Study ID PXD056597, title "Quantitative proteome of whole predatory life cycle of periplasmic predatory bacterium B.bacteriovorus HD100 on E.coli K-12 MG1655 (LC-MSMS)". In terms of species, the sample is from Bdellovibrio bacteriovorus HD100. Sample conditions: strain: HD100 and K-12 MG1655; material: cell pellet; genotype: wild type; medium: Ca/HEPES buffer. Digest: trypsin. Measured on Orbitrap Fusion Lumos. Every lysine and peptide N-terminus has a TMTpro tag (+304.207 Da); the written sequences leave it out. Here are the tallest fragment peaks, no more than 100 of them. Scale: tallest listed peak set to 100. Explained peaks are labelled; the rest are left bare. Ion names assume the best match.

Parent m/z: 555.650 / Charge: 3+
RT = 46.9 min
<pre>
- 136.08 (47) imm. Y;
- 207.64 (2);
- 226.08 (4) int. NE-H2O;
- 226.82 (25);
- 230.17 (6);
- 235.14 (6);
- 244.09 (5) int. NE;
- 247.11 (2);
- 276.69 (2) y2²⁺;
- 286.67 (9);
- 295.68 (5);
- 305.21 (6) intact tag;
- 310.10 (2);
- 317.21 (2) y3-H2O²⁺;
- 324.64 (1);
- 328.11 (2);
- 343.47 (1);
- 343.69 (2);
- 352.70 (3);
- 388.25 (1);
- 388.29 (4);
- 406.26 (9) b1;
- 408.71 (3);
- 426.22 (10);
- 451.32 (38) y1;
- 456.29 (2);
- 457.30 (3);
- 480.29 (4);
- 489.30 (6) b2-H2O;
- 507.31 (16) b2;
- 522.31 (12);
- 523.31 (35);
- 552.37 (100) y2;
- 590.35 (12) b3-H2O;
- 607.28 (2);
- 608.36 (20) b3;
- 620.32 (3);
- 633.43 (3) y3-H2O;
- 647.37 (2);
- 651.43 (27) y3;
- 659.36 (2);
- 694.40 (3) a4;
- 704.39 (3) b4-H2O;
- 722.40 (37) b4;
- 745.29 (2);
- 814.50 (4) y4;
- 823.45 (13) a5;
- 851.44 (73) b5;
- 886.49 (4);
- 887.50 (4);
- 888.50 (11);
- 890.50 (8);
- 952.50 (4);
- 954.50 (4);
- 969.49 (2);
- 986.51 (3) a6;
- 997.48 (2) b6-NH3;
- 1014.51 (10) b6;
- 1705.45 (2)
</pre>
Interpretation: TTTNEYVTK - firm, 99%
Intensity explained: 70% | Bonds covered: 8 of 8 | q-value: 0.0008 | Neutral mass: 1663.928 Da